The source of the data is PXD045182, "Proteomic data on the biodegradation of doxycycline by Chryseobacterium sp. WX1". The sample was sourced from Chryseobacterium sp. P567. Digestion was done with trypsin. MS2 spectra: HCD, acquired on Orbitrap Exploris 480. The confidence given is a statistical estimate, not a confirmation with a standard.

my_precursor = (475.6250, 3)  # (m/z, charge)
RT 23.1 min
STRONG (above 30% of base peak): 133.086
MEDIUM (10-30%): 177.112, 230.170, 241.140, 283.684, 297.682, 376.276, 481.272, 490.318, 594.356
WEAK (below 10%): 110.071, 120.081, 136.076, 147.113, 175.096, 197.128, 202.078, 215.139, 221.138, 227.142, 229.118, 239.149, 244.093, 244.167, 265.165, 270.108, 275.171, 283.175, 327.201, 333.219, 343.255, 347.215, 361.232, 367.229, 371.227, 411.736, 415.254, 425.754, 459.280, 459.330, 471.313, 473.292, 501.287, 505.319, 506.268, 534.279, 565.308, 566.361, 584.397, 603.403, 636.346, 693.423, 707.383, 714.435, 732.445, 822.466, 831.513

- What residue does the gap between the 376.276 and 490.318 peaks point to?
  Gap of 114.042 observed, consistent with residue mass 114.043 for asparagine (N).

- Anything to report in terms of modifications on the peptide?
  Reportable modification: yes; a TMT 6/10/11-plex tag on the N-terminus and a TMT 6/10/11-plex tag on K8.

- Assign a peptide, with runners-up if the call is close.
    [+229.1629]-HNLVEINK[+229.1629]	0.99

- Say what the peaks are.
  y2+ = 490.318; b2++ = 241.140; b2+ = 481.272; whole tag = 230.170; b3+ = 594.356; y1+ = 376.276; b3++ = 297.682; y4+ = 732.445; y3+ = 603.403; b1+ = 367.229; H immonium = 110.071; b5+ = 822.466; b4+ = 693.423; y4-H2O+ = 714.435; a3+ = 566.361; y2-NH3+ = 473.292; y5+ = 831.513; b5++ = 411.736; b4++ = 347.215; int NLV = 327.201